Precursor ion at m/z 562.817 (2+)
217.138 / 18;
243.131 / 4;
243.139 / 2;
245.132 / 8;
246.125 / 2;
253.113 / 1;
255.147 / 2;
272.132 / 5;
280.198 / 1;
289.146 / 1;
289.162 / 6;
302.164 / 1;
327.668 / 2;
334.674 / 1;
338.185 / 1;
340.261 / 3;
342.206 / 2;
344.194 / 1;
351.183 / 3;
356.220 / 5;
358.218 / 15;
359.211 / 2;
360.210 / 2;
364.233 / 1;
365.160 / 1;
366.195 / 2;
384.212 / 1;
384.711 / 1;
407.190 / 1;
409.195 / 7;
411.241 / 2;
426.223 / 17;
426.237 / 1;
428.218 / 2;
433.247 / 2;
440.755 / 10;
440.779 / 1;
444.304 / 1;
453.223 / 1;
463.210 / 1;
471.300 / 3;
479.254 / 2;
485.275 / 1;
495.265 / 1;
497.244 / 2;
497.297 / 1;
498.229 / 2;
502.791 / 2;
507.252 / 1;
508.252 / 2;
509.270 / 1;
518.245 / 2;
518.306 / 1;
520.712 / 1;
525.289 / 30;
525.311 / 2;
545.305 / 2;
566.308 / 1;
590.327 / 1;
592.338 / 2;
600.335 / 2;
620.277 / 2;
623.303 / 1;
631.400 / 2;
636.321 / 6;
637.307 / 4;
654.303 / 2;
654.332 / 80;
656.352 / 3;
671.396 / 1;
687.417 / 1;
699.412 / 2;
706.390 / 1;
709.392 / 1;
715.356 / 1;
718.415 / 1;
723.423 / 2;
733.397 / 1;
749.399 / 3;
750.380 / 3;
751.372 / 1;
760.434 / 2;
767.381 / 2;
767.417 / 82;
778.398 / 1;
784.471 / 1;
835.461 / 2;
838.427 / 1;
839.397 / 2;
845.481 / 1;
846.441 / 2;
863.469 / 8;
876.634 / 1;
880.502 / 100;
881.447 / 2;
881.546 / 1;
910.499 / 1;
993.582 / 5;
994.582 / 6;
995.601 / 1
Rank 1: MILLEVHNR, 0.50; MIILEVHNR, 0.50
The sequence fits with Ile and with Leu.
Observed mass: 1123.619 Da
Interpreted peaks (first sequence):
ion	m/z
y(7)	880.502
y(6)	767.417
y(5)	654.332
y(4)	525.289
a(2)	217.138
y(3)	426.223
b(3)	358.218
y(7)++	440.755
b(2)	245.132
y(7)-NH3	863.469
y(3)-NH3	409.195
y(5)-H2O	636.321
y(2)	289.162
y(8) iso1	994.582
y(2)-NH3	272.132
y(8)	993.582
internal LLE	356.220
y(5)-NH3	637.307
internal ILL	340.261
y(6)-H2O	749.399
b(4)	471.300
y(5)++	327.668
b(6)	699.412
y(6)++	384.212
y(8)++	497.297

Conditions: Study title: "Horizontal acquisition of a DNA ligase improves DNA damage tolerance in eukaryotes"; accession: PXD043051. Taxonomy: Adineta vaga. Experimental condition: material: whole animal soluble protein extract. The protease here was trypsin. Instrument used: timsTOF Pro.